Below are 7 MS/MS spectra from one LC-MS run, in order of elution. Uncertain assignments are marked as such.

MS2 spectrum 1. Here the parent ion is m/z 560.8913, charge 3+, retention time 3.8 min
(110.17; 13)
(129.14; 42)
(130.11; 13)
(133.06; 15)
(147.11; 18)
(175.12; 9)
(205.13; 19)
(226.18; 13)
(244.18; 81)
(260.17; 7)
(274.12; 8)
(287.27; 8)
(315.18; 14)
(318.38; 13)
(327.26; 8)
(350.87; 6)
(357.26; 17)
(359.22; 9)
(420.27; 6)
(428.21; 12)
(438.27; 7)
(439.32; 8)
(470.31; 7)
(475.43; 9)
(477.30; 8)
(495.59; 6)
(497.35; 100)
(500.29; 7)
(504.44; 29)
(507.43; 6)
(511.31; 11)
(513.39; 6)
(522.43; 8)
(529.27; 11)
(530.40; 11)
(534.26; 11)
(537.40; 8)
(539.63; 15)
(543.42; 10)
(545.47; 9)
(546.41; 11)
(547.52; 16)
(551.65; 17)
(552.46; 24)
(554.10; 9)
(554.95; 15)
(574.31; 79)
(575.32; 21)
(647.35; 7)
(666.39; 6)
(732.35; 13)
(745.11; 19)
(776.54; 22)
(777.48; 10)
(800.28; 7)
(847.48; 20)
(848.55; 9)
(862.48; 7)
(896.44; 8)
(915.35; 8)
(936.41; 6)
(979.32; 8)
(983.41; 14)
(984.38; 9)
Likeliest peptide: KDGC(+57.02)M(+15.99)HC(+57.02)SDPGC(+57.02)LK 99%
Theoretical neutral mass: 1679.6524 Da; Precursor mass error: -0.2 ppm; Backbone bonds with an ion: 8 of 13; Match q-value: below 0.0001
Fragment matches: 110.17 immonium H; 129.14 y1-H2O; 147.11 y1; 226.18 b2-H2O; 244.18 b2; 260.17 y2; 420.27 y3; 477.30 y4; 537.40 y9^2; 554.10 b9^2; 554.95 p-H2O^3; 574.31 y5; 575.32 y5+i; 936.41 y8

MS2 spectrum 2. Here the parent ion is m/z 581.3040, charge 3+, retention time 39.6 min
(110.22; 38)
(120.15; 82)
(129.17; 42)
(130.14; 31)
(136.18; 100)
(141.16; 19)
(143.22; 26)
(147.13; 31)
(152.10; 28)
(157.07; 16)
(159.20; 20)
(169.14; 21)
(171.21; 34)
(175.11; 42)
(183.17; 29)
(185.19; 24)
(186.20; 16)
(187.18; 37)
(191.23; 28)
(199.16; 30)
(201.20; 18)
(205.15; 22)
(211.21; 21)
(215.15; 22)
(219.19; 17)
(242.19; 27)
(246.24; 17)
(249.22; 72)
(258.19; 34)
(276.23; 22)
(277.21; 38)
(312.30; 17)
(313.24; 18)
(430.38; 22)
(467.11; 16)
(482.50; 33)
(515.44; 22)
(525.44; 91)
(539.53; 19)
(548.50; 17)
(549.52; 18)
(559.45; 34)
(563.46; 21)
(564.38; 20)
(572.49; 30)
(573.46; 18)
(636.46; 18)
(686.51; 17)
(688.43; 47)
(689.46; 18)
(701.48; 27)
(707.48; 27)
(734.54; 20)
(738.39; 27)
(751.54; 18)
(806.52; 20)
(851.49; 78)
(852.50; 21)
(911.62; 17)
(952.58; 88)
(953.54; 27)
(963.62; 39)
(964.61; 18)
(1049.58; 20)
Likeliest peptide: unknown

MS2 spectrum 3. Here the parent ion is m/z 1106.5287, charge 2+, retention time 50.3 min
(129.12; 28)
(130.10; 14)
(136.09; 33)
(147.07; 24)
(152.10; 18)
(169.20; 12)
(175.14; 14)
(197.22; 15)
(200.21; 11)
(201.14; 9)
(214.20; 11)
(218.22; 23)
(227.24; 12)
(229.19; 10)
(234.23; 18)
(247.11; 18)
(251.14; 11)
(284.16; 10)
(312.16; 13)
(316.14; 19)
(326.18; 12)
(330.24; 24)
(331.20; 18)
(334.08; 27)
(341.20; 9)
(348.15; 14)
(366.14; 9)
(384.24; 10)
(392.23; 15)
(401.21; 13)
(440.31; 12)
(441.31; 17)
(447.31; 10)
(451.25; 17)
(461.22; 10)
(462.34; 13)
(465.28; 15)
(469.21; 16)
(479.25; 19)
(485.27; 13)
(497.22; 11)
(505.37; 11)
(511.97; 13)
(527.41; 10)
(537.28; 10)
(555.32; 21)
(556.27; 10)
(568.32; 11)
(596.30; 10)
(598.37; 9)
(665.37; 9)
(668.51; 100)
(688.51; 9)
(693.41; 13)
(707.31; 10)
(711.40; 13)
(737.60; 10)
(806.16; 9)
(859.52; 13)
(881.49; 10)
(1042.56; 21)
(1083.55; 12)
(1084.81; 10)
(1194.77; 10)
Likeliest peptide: MDSYVDLLQSHGGSM(+15.99)IMLAK 80%; or MDSYVDLLQSHGGSMIM(+15.99)LAK 5%
Same sequence; the site is what is uncertain.
Fragment matches (best match): 129.12 y1-H2O; 136.09 immonium Y; 147.07 y1; 200.21 y2-H2O; 218.22 y2; 247.11 b2; 316.14 b3-H2O; 331.20 y3; 334.08 b3; 462.34 y4; 469.21 a4; 497.22 b4; 568.32 a5; 596.30 b5

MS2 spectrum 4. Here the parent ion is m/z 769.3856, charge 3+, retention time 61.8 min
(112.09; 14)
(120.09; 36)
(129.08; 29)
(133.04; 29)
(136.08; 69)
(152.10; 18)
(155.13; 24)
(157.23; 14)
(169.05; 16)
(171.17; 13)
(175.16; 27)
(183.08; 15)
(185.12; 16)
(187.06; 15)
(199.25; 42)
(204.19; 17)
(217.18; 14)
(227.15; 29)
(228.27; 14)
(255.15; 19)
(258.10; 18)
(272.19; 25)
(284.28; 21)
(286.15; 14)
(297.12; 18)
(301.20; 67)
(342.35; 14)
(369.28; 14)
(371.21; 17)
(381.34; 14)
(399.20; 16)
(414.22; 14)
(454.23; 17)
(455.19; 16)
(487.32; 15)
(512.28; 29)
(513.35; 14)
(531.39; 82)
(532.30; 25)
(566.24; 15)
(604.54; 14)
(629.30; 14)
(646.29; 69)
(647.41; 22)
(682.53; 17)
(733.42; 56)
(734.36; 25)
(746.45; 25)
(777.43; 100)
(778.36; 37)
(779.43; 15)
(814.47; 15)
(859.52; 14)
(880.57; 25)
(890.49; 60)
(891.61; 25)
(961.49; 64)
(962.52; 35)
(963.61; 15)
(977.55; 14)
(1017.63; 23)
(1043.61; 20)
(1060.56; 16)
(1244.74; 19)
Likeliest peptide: IIGIDLGTTNSC(+57.02)VAIMDGTTPR isolated at M+1 90%
Theoretical neutral mass: 2304.1454 Da; Backbone bonds with an ion: 12 of 21
Fragment matches: 175.16 y1; 199.25 a2; 227.15 b2; 255.15 y2-NH3; 272.19 y2; 284.28 b3; 369.28 a4; 512.28 b5; 531.39 y5; 532.30 y5+i; 629.30 y6-NH3; 646.29 y6; 647.41 y6+i; 682.53 b7; 777.43 y7; 778.36 y7+i; 890.49 y8; 891.61 y8+i; 961.49 y9; 962.52 y9+i; 1017.63 b20^2; 1060.56 y10

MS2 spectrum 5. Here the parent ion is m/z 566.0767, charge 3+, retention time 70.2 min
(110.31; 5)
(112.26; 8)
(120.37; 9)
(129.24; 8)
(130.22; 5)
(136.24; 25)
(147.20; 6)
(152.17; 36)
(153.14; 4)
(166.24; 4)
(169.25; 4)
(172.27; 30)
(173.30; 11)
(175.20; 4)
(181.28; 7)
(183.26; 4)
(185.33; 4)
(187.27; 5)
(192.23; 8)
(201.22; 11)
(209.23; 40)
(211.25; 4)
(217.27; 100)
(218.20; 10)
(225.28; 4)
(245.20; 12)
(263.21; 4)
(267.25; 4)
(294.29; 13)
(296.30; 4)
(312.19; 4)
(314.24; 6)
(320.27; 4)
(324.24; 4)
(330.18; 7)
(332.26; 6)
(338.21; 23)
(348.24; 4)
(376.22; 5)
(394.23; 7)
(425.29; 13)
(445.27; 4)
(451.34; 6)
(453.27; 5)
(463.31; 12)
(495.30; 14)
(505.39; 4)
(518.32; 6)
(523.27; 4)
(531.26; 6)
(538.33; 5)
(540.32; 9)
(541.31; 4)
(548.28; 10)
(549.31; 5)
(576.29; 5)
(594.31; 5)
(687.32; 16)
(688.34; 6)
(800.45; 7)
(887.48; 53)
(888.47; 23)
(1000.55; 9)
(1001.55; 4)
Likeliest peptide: not identified

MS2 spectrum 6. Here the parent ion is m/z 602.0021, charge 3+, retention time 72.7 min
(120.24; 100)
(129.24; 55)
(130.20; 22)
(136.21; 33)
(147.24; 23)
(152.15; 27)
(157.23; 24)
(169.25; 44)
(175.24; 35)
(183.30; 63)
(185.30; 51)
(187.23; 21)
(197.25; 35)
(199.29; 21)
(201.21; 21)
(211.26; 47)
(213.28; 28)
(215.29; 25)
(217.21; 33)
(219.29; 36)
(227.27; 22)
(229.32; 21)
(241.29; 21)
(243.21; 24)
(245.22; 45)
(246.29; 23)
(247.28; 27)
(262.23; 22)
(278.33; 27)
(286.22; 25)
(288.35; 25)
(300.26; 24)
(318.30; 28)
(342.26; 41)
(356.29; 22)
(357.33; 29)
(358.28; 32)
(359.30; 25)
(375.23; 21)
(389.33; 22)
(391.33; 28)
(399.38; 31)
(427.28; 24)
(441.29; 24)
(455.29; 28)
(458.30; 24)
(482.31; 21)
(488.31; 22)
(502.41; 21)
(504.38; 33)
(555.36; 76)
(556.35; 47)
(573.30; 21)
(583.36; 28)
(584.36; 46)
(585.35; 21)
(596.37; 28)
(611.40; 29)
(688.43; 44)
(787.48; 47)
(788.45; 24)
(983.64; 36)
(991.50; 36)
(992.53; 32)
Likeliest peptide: FVAINFEPVVGEILEK 95%
Theoretical neutral mass: 1802.9818 Da; Precursor mass error: +1.5 ppm; Backbone bonds with an ion: 8 of 15; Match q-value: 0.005
Fragment matches: 120.24 immonium F; 147.24 y1; 219.29 a2; 247.28 b2; 300.26 b3-H2O; 318.30 b3; 389.33 y3; 502.41 y4; 596.37 p-H2O^3; 688.43 y6; 787.48 y7; 788.45 y7+i; 983.64 y9

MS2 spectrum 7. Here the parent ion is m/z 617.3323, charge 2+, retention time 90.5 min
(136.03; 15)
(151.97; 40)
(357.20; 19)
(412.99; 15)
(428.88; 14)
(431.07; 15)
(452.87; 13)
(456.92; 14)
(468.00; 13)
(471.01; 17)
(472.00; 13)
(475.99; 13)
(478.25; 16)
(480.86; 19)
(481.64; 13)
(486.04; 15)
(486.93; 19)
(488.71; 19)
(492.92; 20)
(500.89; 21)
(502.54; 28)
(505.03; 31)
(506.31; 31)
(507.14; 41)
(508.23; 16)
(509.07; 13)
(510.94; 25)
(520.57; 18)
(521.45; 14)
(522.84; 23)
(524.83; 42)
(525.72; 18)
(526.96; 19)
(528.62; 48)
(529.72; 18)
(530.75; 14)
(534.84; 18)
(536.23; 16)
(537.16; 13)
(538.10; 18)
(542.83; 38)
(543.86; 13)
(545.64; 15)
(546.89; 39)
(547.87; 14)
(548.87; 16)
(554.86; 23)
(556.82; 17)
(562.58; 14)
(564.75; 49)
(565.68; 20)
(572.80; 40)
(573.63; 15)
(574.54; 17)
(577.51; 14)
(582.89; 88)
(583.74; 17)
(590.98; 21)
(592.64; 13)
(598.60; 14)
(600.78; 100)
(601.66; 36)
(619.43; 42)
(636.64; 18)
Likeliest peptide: unknown

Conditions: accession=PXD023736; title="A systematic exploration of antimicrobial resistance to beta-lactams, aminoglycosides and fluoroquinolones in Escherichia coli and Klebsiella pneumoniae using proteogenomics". The sample was taken from Escherichia coli. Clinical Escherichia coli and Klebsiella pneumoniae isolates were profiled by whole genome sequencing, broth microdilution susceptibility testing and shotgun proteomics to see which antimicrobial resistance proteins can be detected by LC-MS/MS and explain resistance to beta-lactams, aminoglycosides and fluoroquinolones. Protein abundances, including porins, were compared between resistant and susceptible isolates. Conditions of this sample: material: cell pellet; medium: Mueller-Hinton II broth; time: overnight culture. The proteins had been digested by trypsin. Fragment spectra were generated by HCD and measured on Orbitrap Fusion Lumos. Low-resolution MS/MS; allow 0.5 m/z on fragment masses.